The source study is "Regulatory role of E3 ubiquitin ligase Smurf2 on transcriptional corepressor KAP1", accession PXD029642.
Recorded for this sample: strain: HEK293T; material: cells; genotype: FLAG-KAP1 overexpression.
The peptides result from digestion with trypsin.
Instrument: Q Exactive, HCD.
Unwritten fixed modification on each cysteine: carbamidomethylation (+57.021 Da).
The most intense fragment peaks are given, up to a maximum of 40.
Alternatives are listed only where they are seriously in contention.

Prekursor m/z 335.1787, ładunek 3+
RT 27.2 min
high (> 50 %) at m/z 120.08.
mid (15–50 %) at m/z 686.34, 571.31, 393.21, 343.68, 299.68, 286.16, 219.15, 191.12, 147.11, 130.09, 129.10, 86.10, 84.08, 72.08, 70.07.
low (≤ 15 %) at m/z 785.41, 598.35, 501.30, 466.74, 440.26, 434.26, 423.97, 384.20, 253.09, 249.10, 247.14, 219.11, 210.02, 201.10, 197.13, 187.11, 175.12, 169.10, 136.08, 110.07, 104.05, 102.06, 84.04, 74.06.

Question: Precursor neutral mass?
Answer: Subtract 1.00728 from the m/z and multiply the result by 3: 1002.514 Da.

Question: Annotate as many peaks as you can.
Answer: 147.11: y_1+ +K | 74.06: y_1++ | 434.26: y_4+ +SSL | 571.31: y_5+ +H | 286.16: y_5++ | 686.34: y_6+ +D | 343.68: y_6++ | 785.41: y_7+ +V | 393.21: y_7++ | 466.74: y_8++ +F | 219.11: b_2+ +AF | 129.10: y_1-H2O+ | 130.09: y_1-NH3+ | 384.20: y_7-H2O++ | 201.10: b_2-H2O+ | 191.12: a_2+ | 219.15: internal FV-CO | 247.14: internal FV | 253.09: internal DH | 72.08: imm. V | 84.08: imm. K-NH3 | 86.10: imm. L/I | 110.07: imm. H | 120.08: imm. F

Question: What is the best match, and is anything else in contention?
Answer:
1) AFVDHSSLK (very high)

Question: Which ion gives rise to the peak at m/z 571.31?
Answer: The peak at m/z 571.31 is y_5+: the last 5 residues (HSSLK), charge 1+.

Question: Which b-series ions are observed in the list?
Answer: b2.